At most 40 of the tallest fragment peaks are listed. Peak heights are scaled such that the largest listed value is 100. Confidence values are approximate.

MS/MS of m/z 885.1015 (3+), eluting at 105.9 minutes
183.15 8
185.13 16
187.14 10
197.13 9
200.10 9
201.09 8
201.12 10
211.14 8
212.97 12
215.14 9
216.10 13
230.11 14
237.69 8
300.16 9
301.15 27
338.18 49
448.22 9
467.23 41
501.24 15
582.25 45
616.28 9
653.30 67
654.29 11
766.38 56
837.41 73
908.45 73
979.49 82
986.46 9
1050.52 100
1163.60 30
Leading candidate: TAGAFANAQTAESAGAAIAAAALADEYR
Posterior probability: 0.90
Modified residues: none
Elemental formula: C113H177N33O41
Precursor mass error: +1.8 ppm
Order not shown by the fragments: T1-G3, A6-A17, Y27-R28
Fragment matches:
183.15 8 = n/a
185.13 16 = int(AI)
187.14 10 = n/a
197.13 9 = n/a
200.10 9 = int(AQ)
201.09 8 = int(AE)
201.12 10 = n/a
211.14 8 = n/a
212.97 12 = n/a
215.14 9 = n/a
216.10 13 = int(SAG)
230.11 14 = b(3)
237.69 8 = n/a
300.16 9 = int(LAD)
301.15 27 = b(4)
338.18 49 = y(2)
448.22 9 = b(5)
467.23 41 = y(3)
501.24 15 = b(6)-H2O
582.25 45 = y(4)
616.28 9 = b(7)-NH3
653.30 67 = y(5)
654.29 11 = n/a
766.38 56 = y(6)
837.41 73 = y(7)
908.45 73 = y(8)
979.49 82 = y(9)
986.46 9 = b(11)-H2O
1050.52 100 = y(10)
1163.60 30 = y(11)

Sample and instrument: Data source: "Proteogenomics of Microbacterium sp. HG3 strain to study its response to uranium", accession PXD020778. Derived from Microbacterium sp. Recorded for this sample: strain: HG3. Digestion was done with trypsin. Acquisition was done on Q Exactive HF.